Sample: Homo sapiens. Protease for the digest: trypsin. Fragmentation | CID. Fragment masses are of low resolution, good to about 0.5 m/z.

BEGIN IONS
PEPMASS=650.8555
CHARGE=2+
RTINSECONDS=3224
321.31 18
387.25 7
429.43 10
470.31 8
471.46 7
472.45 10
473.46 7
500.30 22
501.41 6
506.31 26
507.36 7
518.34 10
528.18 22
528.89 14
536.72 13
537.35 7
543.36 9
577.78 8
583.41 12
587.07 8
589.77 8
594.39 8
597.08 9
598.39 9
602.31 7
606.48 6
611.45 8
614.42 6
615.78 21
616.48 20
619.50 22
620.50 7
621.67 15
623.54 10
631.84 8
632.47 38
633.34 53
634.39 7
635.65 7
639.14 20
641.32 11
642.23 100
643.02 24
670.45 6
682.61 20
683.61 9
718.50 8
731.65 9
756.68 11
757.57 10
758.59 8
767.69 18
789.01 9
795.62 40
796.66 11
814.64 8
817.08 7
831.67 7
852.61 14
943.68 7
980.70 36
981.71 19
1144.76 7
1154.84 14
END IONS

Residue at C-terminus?
Lysine, written K.

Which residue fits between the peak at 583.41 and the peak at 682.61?
Spacing 99.20 -> valine (V), residue mass 99.07.

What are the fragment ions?
* 321.31 = y2
* 506.31 = y4
* 619.50 = y5
* 718.50 = y6
* 831.67 = y7
* 1144.76 = y10
* 470.31 = b4
* 583.41 = b5
* 682.61 = b6
* 795.62 = b7
* 852.61 = b8
* 980.70 = b9
* 1154.84 = b10
* 943.68 = y8-NH3
* 642.23 = precursor-H2O^2
* 507.36 = y4 iso1
* 620.50 = y5 iso1
* 683.61 = b6 iso1
* 796.66 = b7 iso1
* 981.71 = b9 iso1

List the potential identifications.
#1 RPSEIVIGQC(+71.04)K (90%)